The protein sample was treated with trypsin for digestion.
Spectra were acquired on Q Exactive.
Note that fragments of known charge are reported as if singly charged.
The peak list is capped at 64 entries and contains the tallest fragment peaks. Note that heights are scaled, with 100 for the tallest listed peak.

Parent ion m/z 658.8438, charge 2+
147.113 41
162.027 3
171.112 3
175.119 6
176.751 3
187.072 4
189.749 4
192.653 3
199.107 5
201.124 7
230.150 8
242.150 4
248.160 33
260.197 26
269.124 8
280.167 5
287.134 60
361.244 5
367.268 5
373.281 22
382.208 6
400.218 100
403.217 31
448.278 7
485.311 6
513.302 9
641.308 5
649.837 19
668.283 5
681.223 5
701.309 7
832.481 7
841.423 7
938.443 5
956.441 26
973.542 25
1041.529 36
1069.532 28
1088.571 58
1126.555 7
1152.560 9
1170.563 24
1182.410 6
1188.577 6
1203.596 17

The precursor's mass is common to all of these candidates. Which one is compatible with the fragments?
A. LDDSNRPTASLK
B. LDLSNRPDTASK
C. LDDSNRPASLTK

Option C.

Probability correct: 99%
Peaks accounted for: 147.113 is y1; 201.124 is a2; 230.150 is y2-H2O; 248.160 is y2; 361.244 is y3; 448.278 is y4; 649.837 is prec-H2O 2+; 956.441 is b9; 973.542 is y9; 1041.529 is a10; 1069.532 is b10; 1088.571 is y10; 1152.560 is b11-H2O; 1203.596 is y11